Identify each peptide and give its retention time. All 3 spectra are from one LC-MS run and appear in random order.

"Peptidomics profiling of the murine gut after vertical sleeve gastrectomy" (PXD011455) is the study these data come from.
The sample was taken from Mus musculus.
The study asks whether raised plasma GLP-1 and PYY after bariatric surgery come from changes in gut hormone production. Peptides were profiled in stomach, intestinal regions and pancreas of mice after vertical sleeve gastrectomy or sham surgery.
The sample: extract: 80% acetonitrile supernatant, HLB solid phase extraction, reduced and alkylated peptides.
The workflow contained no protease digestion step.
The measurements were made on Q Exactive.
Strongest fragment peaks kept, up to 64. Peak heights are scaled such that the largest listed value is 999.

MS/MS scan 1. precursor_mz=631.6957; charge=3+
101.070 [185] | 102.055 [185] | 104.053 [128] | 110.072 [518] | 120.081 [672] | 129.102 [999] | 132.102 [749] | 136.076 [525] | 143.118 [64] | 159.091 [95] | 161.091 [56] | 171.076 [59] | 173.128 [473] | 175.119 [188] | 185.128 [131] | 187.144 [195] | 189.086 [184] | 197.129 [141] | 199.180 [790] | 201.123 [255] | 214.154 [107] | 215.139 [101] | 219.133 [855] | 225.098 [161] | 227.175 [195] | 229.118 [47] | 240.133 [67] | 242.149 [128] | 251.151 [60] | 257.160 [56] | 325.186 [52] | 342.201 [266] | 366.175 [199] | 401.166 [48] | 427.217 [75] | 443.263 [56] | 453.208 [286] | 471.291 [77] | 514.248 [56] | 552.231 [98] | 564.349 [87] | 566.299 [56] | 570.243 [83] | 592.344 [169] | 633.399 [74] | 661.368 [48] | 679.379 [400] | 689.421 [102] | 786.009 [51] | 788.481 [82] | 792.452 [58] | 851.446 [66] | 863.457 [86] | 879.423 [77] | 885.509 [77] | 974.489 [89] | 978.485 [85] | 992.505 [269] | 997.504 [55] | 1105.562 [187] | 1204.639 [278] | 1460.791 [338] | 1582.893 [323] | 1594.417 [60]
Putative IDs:
* LIDLHSPSEIVKQITSI	99%
Ion assignments: 101.070 = immonium Q | 102.055 = immonium E | 110.072 = immonium H | 132.102 = y1 | 161.091 = int. TS-CO | 171.076 = int. TS-H2O | 187.144 = int. IT-CO | 189.086 = int. TS | 197.129 = int. IT-H2O | 199.180 = a2 | 201.123 = y2-H2O | 214.154 = int. QI-CO | 215.139 = int. IT | 219.133 = y2 | 225.098 = int. HS | 227.175 = b2 | 229.118 = int. ID | 242.149 = int. QI | 251.151 = int. LH | 257.160 = int. KQ | 342.201 = b3 | 366.175 = int. DLH | 401.166 = int. SPSE | 427.217 = int. PSEI | 453.208 = int. DLHS | 471.291 = int. KQIT | 564.349 = a5 | 592.344 = b5 | 661.368 = b6-H2O | 679.379 = b6 | 689.421 = y6 | 788.481 = y7 | 863.457 = b8 | 974.489 = b9-H2O | 992.505 = b9 | 1204.639 = b11 | 1460.791 = b13
RT (min): 13.0

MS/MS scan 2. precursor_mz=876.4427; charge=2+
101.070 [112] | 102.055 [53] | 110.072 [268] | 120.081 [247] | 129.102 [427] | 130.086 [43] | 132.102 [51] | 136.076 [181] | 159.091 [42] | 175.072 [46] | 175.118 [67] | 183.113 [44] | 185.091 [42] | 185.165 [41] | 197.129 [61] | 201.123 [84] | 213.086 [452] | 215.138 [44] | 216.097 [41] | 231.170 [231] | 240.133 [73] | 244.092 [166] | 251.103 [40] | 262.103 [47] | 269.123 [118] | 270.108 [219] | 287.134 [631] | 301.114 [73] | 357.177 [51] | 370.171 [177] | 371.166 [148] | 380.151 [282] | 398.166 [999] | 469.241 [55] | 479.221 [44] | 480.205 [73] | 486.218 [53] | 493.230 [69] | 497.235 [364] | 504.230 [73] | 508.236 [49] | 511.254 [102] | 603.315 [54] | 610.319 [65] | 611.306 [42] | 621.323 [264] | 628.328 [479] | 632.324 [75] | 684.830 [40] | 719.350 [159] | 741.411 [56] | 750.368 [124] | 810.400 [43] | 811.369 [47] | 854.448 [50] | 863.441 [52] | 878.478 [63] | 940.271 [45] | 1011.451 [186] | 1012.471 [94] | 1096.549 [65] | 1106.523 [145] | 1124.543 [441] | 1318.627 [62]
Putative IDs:
* SSSLEKSYELPDGQVI	99%
Ion assignments: 101.070 = immonium Q | 102.055 = immonium E | 132.102 = y1 | 136.076 = immonium Y | 175.072 = b2 | 231.170 = y2 | 244.092 = b3-H2O | 262.103 = b3 | 270.108 = int. PDG | 301.114 = int. DGQ | 357.177 = b4-H2O | 398.166 = int. PDGQ | 486.218 = b5-H2O | 493.230 = int. SYEL | 497.235 = b9-H2O++ | 504.230 = b5 | 508.236 = int. EKSY | 610.319 = y6-H2O | 611.306 = b11++ | 628.328 = y6 | 632.324 = b6 | 719.350 = b7 | 741.411 = y7 | 1011.451 = b9 | 1096.549 = a10 | 1106.523 = b10-H2O | 1124.543 = b10 | 1318.627 = b12-H2O
RT (min): 8.7

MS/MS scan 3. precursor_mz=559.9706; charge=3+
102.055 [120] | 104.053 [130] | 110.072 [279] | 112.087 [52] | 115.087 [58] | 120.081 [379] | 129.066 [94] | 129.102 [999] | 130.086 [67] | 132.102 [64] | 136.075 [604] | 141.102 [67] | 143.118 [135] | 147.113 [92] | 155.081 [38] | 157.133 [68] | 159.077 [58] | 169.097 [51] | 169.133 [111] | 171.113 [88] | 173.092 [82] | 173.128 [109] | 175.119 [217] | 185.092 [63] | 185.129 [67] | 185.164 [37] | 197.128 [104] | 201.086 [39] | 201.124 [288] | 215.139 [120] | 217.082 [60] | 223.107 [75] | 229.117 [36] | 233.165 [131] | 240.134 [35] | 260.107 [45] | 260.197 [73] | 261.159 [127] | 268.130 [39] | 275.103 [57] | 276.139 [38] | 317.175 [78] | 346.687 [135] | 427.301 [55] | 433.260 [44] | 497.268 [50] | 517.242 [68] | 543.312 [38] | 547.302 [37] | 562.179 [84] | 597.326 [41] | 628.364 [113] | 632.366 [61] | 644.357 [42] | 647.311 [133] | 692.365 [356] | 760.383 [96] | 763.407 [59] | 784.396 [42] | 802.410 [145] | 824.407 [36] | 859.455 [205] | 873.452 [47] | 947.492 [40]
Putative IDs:
* MQKEITALAPSTM[Oxidation]KI	95%
Ion assignments: 102.055 = immonium E | 104.053 = immonium M | 132.102 = y1 | 260.107 = b2 | 260.197 = y2 | 346.687 = y6++ | 517.242 = b4 | 628.364 = y6-CH4SO | 692.365 = y6 | 763.407 = y7 | 784.396 = b7-H2O | 802.410 = b7 | 859.455 = y8-NH3
RT (min): 6.3